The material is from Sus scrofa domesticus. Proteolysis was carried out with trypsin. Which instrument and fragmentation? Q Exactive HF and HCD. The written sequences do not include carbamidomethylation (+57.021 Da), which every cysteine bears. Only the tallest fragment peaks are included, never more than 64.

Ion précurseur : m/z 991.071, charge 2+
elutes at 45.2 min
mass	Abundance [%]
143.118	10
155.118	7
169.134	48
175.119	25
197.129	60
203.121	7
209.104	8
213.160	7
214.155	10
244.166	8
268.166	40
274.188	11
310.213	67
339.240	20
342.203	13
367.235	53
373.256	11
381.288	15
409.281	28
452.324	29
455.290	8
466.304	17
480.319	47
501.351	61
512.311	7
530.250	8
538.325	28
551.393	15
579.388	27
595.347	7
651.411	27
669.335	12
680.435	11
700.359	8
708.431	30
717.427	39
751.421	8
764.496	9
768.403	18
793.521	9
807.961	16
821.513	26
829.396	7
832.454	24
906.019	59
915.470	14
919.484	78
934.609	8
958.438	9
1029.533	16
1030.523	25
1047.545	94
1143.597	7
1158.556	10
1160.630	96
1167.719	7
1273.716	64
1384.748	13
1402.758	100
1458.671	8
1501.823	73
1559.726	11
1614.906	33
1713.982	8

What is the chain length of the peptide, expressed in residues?
Its length is 18 residues.

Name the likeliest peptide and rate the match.
GLPVLVELLQSDTDKVVR (firm)

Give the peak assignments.
a2 at 143.12, internal PV-CO at 169.13, y1 at 175.12, internal PV at 197.13, internal VL at 213.16, b3 at 268.17, y2 at 274.19, internal LPV at 310.21, a4 at 339.24, internal LVE at 342.20, b4 at 367.24, y3 at 373.26, internal PVLV at 409.28, a5 at 452.32, internal LVEL at 455.29, b5 at 480.32, y4 at 501.35, internal PVLVE at 538.33, a6 at 551.39, b6 at 579.39, internal PVLVEL at 651.41, a7 at 680.44, b7 at 708.43, y6 at 717.43, y13²⁺ at 751.42, a8 at 793.52, y14²⁺ at 807.96, b8 at 821.51, y7 at 832.45, y16²⁺ at 906.02, y8 at 919.48, y9-H2O at 1029.53, y9-NH3 at 1030.52, y9 at 1047.55, y10-NH3 at 1143.60, y10 at 1160.63, y11 at 1273.72, y12-H2O at 1384.75, y12 at 1402.76, y13 at 1501.82, y14 at 1614.91, y15 at 1713.98

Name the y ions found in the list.
y1, y2, y3, y4, y6, y7, y8, y9, y10, y11, y12, y13, y14, y15 and y16.